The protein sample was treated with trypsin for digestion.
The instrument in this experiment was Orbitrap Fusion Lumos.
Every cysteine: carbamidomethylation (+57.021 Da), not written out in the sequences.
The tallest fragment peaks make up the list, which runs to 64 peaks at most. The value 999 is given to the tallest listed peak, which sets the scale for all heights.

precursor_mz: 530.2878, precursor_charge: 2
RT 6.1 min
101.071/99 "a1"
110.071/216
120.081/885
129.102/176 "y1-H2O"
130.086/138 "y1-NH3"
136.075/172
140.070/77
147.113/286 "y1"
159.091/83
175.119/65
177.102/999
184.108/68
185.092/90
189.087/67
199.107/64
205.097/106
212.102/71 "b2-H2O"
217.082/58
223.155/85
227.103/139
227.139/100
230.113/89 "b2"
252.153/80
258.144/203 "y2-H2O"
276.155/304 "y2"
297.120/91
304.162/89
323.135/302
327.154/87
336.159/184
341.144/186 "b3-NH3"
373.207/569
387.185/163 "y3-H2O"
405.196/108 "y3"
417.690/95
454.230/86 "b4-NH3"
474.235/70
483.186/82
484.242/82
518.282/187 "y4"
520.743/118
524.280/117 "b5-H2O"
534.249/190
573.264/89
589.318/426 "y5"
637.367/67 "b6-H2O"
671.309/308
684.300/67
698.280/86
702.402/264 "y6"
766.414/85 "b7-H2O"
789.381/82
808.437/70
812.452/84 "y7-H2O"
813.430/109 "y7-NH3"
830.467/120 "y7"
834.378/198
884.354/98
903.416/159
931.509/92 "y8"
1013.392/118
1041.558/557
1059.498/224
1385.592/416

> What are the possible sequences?
QTQLALEEK - high, 99%

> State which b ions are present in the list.
b2.